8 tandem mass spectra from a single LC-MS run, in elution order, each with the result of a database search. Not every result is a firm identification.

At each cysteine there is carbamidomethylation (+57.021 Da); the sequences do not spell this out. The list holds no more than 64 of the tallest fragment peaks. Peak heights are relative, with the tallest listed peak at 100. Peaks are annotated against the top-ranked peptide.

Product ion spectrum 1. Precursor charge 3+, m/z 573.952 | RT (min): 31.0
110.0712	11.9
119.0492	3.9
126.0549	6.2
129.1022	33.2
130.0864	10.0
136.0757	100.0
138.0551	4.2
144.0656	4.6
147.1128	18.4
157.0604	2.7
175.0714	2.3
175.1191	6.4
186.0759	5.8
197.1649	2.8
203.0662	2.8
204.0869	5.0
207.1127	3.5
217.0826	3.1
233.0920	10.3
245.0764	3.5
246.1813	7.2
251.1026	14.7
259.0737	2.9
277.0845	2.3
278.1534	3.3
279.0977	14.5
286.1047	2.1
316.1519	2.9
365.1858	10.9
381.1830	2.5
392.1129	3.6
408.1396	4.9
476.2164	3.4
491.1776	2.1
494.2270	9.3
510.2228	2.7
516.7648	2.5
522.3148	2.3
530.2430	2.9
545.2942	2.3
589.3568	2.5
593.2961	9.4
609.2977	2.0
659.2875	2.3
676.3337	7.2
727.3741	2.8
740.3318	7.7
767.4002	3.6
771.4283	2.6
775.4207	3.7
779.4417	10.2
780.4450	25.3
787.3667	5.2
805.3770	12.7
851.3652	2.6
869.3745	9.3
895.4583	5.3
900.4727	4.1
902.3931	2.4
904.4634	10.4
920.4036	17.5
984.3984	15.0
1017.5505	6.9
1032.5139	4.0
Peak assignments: y1 +R (175.1191) | y4 +PHI (522.3148) | y6 +MN (767.4002) | y7 +Q (895.4583) | y8 +H (1032.5139) | y8 2+ (516.7648) | b2 +SD (203.0662) | y10-NH3 2+ (593.2961) | b3-H2O (286.1047) | a2 (175.0714) | immonium H (110.0712)
Sequences that fit:
#1 SDTAAAAVHQMNPHIR at M+1, probability 80%

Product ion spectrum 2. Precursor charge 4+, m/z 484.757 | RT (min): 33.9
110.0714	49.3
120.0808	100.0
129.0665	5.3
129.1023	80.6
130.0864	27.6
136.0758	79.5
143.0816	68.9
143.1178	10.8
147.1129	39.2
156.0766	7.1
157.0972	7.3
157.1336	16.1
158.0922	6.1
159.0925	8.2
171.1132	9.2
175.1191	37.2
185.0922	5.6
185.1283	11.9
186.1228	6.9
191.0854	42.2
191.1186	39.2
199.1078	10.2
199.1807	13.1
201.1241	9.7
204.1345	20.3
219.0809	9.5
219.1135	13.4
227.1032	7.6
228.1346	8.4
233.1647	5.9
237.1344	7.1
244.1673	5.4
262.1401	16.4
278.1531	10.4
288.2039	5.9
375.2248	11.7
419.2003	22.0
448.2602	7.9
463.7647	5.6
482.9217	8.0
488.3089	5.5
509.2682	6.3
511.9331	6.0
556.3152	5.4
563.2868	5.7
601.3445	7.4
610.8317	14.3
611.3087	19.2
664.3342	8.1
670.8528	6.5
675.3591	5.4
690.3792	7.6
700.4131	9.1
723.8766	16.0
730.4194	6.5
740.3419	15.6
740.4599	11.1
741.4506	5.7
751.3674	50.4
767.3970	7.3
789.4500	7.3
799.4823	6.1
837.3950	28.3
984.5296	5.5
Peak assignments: y1 +K (147.1129) | y2 +G (204.1345) | y9 (984.5296) | y11 2+ +HV (610.8317) | y12 2+ +E (675.3591) | y13 2+ +P (723.8766) | y13 3+ (482.9217) | y14 2+ +S (767.3970) | y14 3+ (511.9331) | b2 +AF (219.1135) | y1-H2O (129.1023) | y1-NH3 (130.0864) | y2-H2O (186.1228) | a2 (191.1186) | immonium H (110.0714) | immonium F (120.0808)
Sequences that fit:
#1 AFLASPEHVNRPINAN[Deamidated]GK, probability 70%
#2 AFLASPEHVN[Deamidated]RPINANGK, probability 10%
#3 AFLASPEHVNRPIN[Deamidated]ANGK, probability 10%
The peaks do not settle the modification site.

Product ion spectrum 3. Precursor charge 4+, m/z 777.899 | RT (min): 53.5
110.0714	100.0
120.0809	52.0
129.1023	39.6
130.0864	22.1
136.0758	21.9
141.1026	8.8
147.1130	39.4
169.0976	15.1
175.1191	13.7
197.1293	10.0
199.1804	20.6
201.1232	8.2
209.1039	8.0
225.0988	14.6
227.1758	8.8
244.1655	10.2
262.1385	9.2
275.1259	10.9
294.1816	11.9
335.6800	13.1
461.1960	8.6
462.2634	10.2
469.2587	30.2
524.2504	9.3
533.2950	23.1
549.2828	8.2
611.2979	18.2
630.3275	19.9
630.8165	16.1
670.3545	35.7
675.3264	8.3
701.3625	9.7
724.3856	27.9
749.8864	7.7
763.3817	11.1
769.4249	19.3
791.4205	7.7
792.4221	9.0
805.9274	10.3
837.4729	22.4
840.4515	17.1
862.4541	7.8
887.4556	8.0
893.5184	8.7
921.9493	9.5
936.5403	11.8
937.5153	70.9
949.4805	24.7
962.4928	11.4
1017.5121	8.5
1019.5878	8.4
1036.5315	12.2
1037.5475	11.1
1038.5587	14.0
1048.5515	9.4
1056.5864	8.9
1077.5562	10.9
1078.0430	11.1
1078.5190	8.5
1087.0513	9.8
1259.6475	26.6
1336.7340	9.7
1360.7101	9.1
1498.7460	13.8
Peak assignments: y1 +K (147.1130) | y2 +D (262.1385) | y4 +SL (462.2634) | y5 +A (533.2950) | y6 +H (670.3545) | y6 2+ (335.6800) | y7 +V (769.4249) | y8 +A (840.4515) | y9 +P (937.5153) | y9 2+ (469.2587) | y10 +T (1038.5587) | y13 2+ +SEF (701.3625) | y14 +P (1498.7460) | y14 2+ (749.8864) | y19 2+ (1036.5315) | y20 2+ +T (1087.0513) | b2 +LL (227.1758) | b5 +SHC (611.2979) | b6 +L (724.3856) | b7 +L (837.4729) | b8 +V (936.5403) | b12 (1336.7340) | b14 2+ +HH (805.9274) | b17 2+ +PSE (962.4928) | y1-H2O (129.1023) | y1-NH3 (130.0864) | y20-NH3 2+ (1078.5190) | b9-H2O (1019.5878) | b19-H2O 2+ (1077.5562) | b19-NH3 2+ (1078.0430) | a2 (199.1804) | internal-PA-CO (141.1026) | internal-PA (169.0976) | internal-LS (201.1232) | internal-HA (209.1039) | internal-SH (225.0988) | internal-HH (275.1259) | immonium H (110.0714) | immonium F (120.0809)
Sequences that fit:
#1 LLSHCLLVTLAN[Deamidated]HHPSEFTPAVHASLDK, probability 95%
Intensity explained: 73% | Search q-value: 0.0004

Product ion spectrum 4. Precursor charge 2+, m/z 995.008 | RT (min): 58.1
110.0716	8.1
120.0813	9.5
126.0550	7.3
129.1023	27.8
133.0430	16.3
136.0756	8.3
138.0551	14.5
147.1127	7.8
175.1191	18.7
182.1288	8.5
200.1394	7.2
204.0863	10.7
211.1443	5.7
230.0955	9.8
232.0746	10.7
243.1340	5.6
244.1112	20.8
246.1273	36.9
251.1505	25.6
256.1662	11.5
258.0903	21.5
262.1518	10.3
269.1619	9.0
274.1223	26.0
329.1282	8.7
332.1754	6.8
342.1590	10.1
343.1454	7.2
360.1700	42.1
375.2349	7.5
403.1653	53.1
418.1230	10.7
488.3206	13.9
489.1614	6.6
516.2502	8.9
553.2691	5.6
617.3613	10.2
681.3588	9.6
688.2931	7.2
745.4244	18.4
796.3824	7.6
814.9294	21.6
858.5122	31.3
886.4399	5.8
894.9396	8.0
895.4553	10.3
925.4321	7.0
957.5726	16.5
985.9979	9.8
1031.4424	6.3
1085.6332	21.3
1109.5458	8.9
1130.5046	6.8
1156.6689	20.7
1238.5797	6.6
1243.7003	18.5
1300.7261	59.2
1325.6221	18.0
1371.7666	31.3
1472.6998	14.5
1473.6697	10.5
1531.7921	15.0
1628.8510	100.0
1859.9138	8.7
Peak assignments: y1 +R (175.1191) | y2 +S (262.1518) | y3 +L (375.2349) | y4 +L (488.3206) | y5 +E (617.3613) | y6 +Q (745.4244) | y7 +L (858.5122) | y8 +V (957.5726) | y9 +Q (1085.6332) | y10 +A (1156.6689) | y11 +S (1243.7003) | y12 +G (1300.7261) | y13 +A (1371.7666) | y14 +C (1531.7921) | y15 +P (1628.8510) | y15 2+ (814.9294) | y16 2+ +C (894.9396) | y17 +A (1859.9138) | b2 +KA (200.1394) | b3 +C (360.1700) | b6 +PCA (688.2931) | b10 (1031.4424) | b11 +V (1130.5046) | b2-H2O (182.1288) | b3-H2O (342.1590) | b3-NH3 (343.1454) | a3 (332.1754) | precursor-NH3 2+ (985.9979) | internal-CP-CO (230.0955) | internal-AC (232.0746) | internal-EL (243.1340) | internal-CP (258.0903) | internal-ACP (329.1282) | internal-CPC (418.1230) | internal-ACPC (489.1614) | immonium C(cam) (133.0430)
Sequences that fit:
#1 KACPCAGSAQVLQELLSR at M+1, probability 99%
Intensity explained: 62% | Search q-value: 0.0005

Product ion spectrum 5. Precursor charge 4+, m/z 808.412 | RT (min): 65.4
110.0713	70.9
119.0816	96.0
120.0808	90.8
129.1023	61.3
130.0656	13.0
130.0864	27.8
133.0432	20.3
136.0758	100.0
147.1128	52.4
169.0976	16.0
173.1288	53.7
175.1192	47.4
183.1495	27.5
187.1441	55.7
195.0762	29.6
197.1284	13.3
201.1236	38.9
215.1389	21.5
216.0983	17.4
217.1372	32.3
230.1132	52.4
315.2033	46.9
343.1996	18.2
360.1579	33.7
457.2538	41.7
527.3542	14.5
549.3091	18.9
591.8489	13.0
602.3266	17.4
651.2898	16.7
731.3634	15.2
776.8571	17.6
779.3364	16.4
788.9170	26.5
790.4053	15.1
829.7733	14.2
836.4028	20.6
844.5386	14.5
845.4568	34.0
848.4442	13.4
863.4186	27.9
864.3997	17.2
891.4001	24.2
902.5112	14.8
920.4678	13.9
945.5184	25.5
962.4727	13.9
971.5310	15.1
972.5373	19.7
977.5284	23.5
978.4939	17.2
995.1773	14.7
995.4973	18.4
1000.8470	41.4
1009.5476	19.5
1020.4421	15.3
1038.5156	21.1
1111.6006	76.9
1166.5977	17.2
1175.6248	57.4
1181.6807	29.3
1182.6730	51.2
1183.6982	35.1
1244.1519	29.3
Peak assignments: y1 +R (175.1192) | y8 (977.5284) | y13 2+ (788.9170) | y14 2+ +L (845.4568) | y16 2+ +SL (945.5184) | y17 2+ +Q (1009.5476) | y19 2+ +GF (1111.6006) | y20 2+ +Q (1175.6248) | y21 2+ +H (1244.1519) | y21 3+ (829.7733) | y28 3+ (1000.8470) | b2 +TQ (230.1132) | immonium H (110.0713) | immonium F (120.0808) | immonium Y (136.0758)
Sequences that fit:
#1 TQGGGAGDVHQGFQSLLTEVNRPGMQYLLR at M+1, probability 90%
Intensity explained: 36% | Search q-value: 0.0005

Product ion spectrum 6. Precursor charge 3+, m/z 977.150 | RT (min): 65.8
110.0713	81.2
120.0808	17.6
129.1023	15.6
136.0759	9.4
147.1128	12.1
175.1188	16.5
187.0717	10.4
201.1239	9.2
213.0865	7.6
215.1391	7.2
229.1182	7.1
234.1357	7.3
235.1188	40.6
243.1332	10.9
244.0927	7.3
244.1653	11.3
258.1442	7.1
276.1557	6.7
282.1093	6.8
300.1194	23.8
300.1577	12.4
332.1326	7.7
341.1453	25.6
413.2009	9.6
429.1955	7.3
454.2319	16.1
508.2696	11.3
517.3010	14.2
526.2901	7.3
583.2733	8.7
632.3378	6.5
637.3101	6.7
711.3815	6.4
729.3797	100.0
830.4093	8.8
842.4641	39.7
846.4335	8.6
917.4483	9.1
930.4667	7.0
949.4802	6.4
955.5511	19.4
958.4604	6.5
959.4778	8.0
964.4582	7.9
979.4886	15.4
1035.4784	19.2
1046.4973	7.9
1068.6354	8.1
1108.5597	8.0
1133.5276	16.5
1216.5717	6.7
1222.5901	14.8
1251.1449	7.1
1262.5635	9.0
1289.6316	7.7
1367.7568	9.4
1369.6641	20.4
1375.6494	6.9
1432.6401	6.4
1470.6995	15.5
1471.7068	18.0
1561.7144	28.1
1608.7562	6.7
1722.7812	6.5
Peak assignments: y1 +K (147.1128) | y2 +E (276.1557) | y4 +QI (517.3010) | y6 +PD (729.3797) | y7 +L (842.4641) | y8 +L (955.5511) | y9 +L (1068.6354) | y12 +PSD (1367.7568) | b2 +AD (187.0717) | b3 +L (300.1577) | b4 +E (429.1955) | b9 (1035.4784) | b14 (1561.7144) | y1-H2O (129.1023) | y2-H2O (258.1442) | internal-SDP-H2O (282.1093) | internal-SDP (300.1194) | internal-PDQ (341.1453) | internal-LSDP (413.2009) | internal-LPDQ (454.2319) | internal-PSDLL (526.2901) | internal-PDQIE (583.2733) | immonium F (120.0808)
Sequences that fit:
#1 ADLESESFRPNLSDPSDLLLPDQIEK at M+1, probability 75%
#2 ADLESESFRPN[Deamidated]LSDPSDLLLPDQIEK, probability 15%
The 1 Da shift has two readings: isotope or deamidation.

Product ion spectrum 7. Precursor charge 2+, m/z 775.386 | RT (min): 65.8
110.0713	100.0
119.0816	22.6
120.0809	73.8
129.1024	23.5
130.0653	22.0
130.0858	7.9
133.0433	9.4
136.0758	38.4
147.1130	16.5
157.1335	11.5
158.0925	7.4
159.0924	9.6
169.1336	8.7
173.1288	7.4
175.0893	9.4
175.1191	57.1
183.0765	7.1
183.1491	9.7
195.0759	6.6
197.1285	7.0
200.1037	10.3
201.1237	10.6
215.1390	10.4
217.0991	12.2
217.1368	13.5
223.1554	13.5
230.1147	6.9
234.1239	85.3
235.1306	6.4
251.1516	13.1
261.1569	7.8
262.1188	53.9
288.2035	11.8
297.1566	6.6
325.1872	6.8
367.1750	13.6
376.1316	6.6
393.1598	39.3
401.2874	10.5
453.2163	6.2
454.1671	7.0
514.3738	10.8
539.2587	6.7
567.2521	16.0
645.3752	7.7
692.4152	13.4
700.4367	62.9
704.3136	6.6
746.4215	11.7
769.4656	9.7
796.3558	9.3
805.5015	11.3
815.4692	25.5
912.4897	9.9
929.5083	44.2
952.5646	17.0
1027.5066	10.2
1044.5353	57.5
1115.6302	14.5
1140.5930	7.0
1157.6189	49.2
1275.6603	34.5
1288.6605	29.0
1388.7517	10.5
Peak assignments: y1 +R (175.1191) | y2 +I (288.2035) | y3 +L (401.2874) | y4 +L (514.3738) | y6 +GE (700.4367) | y7 +N[Deamidated] (815.4692) | y8 +N (929.5083) | y9 +D (1044.5353) | y10 +L (1157.6189) | y11 +M (1288.6605) | b2 +NF (262.1188) | b3 +M (393.1598) | y1-NH3 (158.0925) | y9-NH3 (1027.5066) | y10-NH3 (1140.5930) | b3-NH3 (376.1316) | a2 (234.1239) | immonium F (120.0809)
Sequences that fit:
#1 NFMLDNN[Deamidated]GELLIR, probability 99%
Intensity explained: 50% | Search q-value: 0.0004

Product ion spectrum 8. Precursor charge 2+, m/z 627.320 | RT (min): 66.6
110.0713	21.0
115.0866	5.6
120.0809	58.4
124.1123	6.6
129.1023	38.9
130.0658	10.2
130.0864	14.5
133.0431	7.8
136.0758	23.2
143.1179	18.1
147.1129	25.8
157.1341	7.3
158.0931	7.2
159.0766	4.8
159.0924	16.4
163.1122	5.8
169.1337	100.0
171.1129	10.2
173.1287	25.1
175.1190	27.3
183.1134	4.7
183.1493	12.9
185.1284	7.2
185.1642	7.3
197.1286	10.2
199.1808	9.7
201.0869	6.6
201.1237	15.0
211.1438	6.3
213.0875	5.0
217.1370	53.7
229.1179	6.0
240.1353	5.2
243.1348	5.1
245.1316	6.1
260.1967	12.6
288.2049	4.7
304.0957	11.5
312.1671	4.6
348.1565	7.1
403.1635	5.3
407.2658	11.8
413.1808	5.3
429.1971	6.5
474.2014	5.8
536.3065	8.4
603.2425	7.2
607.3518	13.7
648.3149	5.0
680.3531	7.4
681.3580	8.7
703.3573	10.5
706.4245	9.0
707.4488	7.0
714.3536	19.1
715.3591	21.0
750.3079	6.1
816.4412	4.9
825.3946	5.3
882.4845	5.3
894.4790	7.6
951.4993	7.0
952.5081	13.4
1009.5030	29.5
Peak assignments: y1 +K (147.1129) | y2 +L (260.1967) | y3 +F (407.2658) | y4 +E (536.3065) | y5 +A (607.3518) | y8 +GMV (894.4790) | y9 +N[Deamidated] (1009.5030) | b2 +LM (245.1316) | y1-H2O (129.1023) | y1-NH3 (130.0864) | a2 (217.1370) | internal-MN[Deamidated]G (304.0957) | internal-AEF (348.1565) | internal-N[Deamidated]GMV (403.1635) | immonium F (120.0809)
Sequences that fit:
#1 LMN[Deamidated]GMVAEFLK, probability 90%
Intensity explained: 35%

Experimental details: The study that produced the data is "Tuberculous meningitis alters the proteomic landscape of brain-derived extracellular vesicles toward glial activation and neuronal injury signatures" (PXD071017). In terms of species, the sample is from Oryctolagus cuniculus. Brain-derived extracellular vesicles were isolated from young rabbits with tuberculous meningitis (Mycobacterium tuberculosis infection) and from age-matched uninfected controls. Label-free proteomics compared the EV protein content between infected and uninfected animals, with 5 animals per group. Recorded for this sample: material: brain-derived extracellular vesicles. Enzymatic digestion was performed using trypsin. The data come from Orbitrap Exploris 240.